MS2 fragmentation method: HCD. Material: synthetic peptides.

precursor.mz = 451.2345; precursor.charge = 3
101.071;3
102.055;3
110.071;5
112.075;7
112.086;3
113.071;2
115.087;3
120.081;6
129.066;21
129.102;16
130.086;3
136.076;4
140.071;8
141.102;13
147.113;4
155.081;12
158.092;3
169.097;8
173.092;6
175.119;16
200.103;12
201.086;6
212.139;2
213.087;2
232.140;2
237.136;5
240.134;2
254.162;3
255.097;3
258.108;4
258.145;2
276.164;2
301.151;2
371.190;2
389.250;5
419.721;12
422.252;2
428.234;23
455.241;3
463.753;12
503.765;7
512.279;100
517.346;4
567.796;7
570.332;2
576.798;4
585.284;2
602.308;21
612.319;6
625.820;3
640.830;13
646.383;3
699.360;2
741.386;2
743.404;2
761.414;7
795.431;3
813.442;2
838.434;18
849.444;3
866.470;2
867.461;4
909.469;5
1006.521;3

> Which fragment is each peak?
  175.119 y1+
  232.140 y2+
  602.308 y5+
  428.234 y7++
  463.753 y8++
  512.279 y9++
  576.798 y10++
  612.319 y11++
  640.830 y12++
  129.066 b2+
  200.103 b3+
  158.092 y1-NH3+
  585.284 y5-NH3+
  741.386 y6-NH3+
  371.190 y6-NH3++
  838.434 y7-NH3+
  419.721 y7-NH3++
  909.469 y8-NH3+
  455.241 y8-NH3++
  1006.521 y9-NH3+
  503.765 y9-NH3++
  567.796 y10-H2O++
  101.071 a2+
  141.102 internal PA-CO
  169.097 internal PA
  173.092 internal AE-CO
  201.086 internal AE
  254.162 internal PR
  258.108 internal GAE
  422.252 internal PAPR
  102.055 imm E
  112.086 imm R-NH3

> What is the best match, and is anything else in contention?
AGAEPAPRPC[Carbamidomethyl]LGR (99%)